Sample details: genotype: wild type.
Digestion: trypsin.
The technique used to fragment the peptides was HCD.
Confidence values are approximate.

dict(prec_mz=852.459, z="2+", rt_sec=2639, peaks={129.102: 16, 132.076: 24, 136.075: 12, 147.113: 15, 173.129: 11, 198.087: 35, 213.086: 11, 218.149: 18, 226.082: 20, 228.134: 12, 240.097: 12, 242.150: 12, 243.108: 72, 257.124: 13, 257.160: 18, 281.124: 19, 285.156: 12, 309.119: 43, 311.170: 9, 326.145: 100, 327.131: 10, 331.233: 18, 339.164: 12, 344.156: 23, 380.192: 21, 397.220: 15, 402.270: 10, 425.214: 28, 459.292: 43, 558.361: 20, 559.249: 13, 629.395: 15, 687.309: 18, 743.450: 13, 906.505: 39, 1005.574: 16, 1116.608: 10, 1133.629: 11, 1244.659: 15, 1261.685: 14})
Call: (cam)-GQTVQQVYNAVGALAK
Assignment confidence: 65%
Annotation:
129.102 → y1-H2O
136.075 → Imm-Y
147.113 → y1
218.149 → y2
226.082 → b2-NH3
228.134 → int(VQ)
242.150 → int(GAL)
243.108 → b2
257.124 → int(QQ)
285.156 → int(NAV)
326.145 → b3-H2O
327.131 → b3-NH3
331.233 → y3
344.156 → b3
402.270 → y4
425.214 → b4-H2O
459.292 → y5
558.361 → y6
629.395 → y7
906.505 → y9
1005.574 → y10
1116.608 → y11-NH3
1133.629 → y11
1244.659 → y12-NH3
1261.685 → y12